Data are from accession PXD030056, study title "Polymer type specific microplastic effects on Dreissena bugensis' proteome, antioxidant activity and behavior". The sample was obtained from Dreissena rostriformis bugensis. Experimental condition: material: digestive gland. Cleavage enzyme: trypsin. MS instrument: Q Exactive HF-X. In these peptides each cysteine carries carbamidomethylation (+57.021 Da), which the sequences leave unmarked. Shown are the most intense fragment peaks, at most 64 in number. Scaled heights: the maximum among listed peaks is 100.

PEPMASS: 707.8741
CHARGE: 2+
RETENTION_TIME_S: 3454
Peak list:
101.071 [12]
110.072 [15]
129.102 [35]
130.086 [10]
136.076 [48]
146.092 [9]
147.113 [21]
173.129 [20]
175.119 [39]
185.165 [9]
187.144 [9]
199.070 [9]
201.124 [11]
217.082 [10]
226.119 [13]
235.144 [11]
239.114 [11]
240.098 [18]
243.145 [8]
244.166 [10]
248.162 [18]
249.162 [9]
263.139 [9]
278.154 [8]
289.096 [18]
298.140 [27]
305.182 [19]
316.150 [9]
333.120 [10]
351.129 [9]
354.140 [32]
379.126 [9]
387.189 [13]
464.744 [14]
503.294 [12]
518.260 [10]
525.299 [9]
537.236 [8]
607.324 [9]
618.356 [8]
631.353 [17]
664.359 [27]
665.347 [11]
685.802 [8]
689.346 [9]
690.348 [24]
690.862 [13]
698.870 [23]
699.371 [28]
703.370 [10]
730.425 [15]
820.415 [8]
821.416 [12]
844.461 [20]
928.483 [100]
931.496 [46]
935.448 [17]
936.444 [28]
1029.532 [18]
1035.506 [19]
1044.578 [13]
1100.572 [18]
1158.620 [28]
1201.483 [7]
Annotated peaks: 101.071: a1, 175.119: y1, 239.114: b2-H2O, 240.098: b2-NH3, 354.140: b3-NH3, 503.294: y4, 631.353: y5, 698.870: parent-H2O++, 699.371: parent-H2O++ 13C, 730.425: y6, 844.461: y7, 931.496: y8, 1044.578: y9, 1158.620: y10
Top candidate: QQNLSNVQTNLR (high, 99%)
Mods: none
Chemical formula: C57H99N21O21
Matched intensity: 29%
Protein: Eukaryotic translation initiation factor 3 subunit M (DPMN_000778, A0A9D4MK79)
Observed mass: 1413.734 Da